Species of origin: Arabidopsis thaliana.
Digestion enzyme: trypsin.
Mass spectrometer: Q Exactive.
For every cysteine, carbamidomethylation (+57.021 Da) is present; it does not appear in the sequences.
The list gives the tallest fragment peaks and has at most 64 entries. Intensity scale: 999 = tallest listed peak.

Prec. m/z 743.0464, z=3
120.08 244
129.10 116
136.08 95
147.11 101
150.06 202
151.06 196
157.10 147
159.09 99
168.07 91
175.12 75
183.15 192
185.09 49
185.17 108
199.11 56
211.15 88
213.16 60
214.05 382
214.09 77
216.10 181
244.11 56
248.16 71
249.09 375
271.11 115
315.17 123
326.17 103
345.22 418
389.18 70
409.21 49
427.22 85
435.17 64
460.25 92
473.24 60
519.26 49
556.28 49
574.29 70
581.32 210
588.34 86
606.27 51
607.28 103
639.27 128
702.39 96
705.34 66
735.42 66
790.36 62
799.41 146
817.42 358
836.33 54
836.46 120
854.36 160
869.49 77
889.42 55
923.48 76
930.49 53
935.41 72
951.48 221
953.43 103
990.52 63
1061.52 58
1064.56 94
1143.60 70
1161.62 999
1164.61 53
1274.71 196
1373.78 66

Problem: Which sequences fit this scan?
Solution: TM[+15.9949]WGFSQVLPIDTFKDPTK (99%)

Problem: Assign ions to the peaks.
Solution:
1161.62,y10
345.22,y3
249.09,b2
120.08,imm(F)
951.48,y8
581.32,y10++
1274.71,y11
183.15,int. LP-CO
216.10,int. SQ
854.36,b7
639.27,b5
315.17,int. SQV
836.46,y7
129.10,y1-H2O
185.17,int. VL-CO
953.43,b8
326.17,int. PID
147.11,y1
159.09,imm(W)
702.39,int. PIDTFK
1064.56,y9
460.25,y4
211.15,int. LP
588.34,y5
427.22,int. PIDT
935.41,b8-H2O
248.16,y2
574.29,int. PIDTF
1373.78,y12
735.42,y6
435.17,b3
790.36,b7-CH4SO
213.16,int. VL
244.11,int. WG
199.11,int. PT
185.09,b2-CH4SO